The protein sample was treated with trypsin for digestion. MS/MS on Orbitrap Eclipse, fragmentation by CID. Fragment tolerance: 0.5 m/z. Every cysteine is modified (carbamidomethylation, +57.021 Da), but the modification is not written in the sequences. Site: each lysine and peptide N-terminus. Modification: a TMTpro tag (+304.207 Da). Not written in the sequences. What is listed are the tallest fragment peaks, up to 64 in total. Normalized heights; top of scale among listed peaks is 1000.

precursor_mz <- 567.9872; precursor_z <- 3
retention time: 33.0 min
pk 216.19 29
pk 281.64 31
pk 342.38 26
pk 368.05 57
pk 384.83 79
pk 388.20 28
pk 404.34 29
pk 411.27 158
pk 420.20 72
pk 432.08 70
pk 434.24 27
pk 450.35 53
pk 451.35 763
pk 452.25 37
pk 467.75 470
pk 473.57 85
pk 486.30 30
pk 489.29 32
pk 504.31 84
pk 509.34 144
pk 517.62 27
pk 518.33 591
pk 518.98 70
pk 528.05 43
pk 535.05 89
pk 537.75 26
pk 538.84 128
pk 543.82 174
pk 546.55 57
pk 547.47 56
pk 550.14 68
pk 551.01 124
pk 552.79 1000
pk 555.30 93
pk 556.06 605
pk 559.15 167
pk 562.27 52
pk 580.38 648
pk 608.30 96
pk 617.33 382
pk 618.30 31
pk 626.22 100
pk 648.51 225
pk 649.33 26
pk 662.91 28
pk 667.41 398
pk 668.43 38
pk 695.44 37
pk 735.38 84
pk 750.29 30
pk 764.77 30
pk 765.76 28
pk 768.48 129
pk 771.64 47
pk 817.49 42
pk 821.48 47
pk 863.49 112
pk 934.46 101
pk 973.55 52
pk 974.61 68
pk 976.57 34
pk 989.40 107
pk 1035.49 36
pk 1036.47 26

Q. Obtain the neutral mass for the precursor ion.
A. A neutral mass of 1700.940 Da follows from (m/z − 1.00728) × 3.

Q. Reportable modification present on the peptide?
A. No reportable modification.

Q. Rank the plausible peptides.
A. ETISQATSEK
Posterior probability: 99%
Other possibilities: none close

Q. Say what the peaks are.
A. 384.83 y4^2+, 411.27 y5-H2O^2+, 420.20 y5^2+, 434.24 b1, 451.35 y1, 452.25 y1 M+1, 467.75 b6^2+, 509.34 b7-H2O^2+, 518.33 b7^2+, 528.05 y7^2+, 552.79 b8-H2O^2+, 580.38 y2, 617.33 b9-H2O^2+, 648.51 b3, 667.41 y3, 668.43 y3 M+1, 735.38 b4, 768.48 y4, 821.48 y5-H2O, 863.49 b5, 934.46 b6, 1035.49 b7, 1036.47 b7 M+1

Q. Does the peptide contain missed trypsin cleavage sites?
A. None were missed.